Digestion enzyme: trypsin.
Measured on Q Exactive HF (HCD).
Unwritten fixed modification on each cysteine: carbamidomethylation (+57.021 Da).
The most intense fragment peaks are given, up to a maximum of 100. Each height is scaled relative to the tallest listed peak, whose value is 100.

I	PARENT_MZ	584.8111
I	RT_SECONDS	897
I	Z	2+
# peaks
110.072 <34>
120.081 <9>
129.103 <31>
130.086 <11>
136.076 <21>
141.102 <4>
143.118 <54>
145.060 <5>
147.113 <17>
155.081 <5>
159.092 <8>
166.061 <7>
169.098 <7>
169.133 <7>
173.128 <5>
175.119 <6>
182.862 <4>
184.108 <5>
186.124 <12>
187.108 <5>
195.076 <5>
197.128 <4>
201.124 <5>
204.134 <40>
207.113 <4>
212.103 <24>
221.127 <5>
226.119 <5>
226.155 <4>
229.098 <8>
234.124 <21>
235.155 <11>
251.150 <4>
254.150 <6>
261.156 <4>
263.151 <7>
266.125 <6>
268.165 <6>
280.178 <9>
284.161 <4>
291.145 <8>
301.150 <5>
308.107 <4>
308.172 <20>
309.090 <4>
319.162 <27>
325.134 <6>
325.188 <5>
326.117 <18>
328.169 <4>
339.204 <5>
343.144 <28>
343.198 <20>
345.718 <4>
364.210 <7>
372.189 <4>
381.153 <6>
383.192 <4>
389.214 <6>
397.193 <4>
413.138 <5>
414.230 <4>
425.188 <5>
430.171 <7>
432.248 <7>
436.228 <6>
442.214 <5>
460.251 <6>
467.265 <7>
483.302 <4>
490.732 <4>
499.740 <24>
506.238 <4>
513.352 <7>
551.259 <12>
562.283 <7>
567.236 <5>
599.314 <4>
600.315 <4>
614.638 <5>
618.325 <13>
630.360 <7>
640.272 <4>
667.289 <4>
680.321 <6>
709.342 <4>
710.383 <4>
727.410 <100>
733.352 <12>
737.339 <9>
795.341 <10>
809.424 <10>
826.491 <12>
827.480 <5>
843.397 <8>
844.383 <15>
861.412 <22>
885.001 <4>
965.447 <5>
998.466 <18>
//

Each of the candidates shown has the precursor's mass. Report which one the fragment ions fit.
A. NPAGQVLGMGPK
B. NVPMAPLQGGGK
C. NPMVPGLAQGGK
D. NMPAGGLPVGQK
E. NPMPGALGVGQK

C, i.e. NPMVPGLAQGGK. Matching the b and y ions to the spectrum gives 2 for A, 6 for B, 11 for C, 3 for D and 4 for E.

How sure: 99%
Peaks accounted for: y8 (727.410); y2 (204.134); y1-H2O (129.103); b3 (343.144); b2 (212.103); b3-NH3 (326.117); y1 (147.113); y2-H2O (186.124); y1-NH3 (130.086); y8 2+ (364.210); int. PGLAQ (467.265); y7 (630.360); int. VPG (254.150); b3-H2O (325.134); y4 (389.214); y5 (460.251); int. PGL (268.165); a2 (184.108); b2-NH3 (195.076); b4 (442.214); y2-NH3 (187.108); int. PGLA (339.204); b4-NH3 (425.188); y8-NH3 (710.383); int. PMV (328.169); y4-NH3 (372.189); y3 (261.156)